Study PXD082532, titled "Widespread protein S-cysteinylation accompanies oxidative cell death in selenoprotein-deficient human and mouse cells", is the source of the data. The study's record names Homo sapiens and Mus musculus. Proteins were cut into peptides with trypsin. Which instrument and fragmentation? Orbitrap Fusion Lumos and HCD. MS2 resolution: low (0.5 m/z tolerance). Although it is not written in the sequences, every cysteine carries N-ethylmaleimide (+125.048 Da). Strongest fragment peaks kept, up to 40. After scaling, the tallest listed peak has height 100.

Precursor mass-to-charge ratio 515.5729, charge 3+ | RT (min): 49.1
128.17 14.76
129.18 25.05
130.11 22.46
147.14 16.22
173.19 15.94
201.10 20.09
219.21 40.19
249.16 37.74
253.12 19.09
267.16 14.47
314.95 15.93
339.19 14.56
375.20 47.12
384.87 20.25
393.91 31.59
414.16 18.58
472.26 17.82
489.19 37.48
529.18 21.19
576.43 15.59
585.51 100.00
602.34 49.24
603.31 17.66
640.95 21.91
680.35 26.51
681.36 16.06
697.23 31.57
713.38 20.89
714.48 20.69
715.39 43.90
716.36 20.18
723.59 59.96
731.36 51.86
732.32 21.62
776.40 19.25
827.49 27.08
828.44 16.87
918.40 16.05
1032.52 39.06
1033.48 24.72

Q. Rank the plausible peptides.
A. VFEHDSVELNCK, firm, 99%

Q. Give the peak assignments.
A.
* 129.18 = y(1)-H2O
* 147.14 = y(1)
* 219.21 = a(2)
* 314.95 = b(5)²⁺
* 375.20 = y(2)
* 472.26 = b(8)²⁺ or y(3)-NH3
* 489.19 = y(3)
* 529.18 = b(9)²⁺
* 576.43 = y(9)-H2O²⁺
* 585.51 = y(9)²⁺
* 602.34 = y(4)
* 603.31 = y(4) isotope
* 640.95 = y(10)-H2O²⁺
* 713.38 = y(5)-H2O
* 715.39 = b(6)
* 716.36 = b(6) isotope
* 723.59 = y(11)²⁺
* 731.36 = y(5)
* 732.32 = y(5) isotope
* 1032.52 = y(8)
* 1033.48 = y(8) isotope